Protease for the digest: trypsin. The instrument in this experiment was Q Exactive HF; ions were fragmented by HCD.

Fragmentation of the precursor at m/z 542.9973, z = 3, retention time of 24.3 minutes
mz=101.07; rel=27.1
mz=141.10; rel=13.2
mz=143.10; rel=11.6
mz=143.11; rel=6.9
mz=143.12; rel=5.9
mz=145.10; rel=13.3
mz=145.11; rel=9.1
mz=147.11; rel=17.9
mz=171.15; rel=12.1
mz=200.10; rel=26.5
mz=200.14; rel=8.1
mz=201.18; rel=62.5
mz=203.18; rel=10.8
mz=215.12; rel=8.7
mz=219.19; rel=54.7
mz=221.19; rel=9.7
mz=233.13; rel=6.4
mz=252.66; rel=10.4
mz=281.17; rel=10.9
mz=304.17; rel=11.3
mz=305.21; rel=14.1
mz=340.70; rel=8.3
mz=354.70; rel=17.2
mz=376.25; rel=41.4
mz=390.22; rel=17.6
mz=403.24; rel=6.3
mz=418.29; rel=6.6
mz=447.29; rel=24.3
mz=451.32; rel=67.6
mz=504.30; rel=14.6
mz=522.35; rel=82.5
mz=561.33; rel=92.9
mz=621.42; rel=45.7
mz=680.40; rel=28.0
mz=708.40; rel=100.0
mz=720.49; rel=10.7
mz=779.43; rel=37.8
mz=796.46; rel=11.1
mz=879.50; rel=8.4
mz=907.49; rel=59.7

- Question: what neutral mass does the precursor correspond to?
  (m/z − 1.00728) × 3 = 1625.970 Da.

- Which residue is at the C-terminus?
  Residue: lysine (K).

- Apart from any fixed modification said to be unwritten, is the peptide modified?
  Affirmative: an iTRAQ 8-plex tag on the N-terminus and an iTRAQ 8-plex tag on K11.

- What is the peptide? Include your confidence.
  [+304.2054]-AAGGFAQVVAK[+304.2054] (0.99)

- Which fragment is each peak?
  101.07,imm(Q)
200.10,internal AQ
305.21,intact tag
376.25,b1
447.29,b2
451.32,y1
504.30,b3
522.35,y2
561.33,b4
621.42,y3
680.40,a5
708.40,b5
720.49,y4
779.43,b6
879.50,a7
907.49,b7

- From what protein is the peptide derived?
  Large ribosomal subunit protein uL2 (rplB, B0JI00), residues 157 to 167.

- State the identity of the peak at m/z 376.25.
  That's b1 at m/z 376.25, in other words the first residue (A), charge 1+.

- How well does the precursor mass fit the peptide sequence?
  Calculated m/z: 542.9978; error: -0.8 ppm.

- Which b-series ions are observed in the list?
  b1, b2, b3, b4, b5, b6 and b7.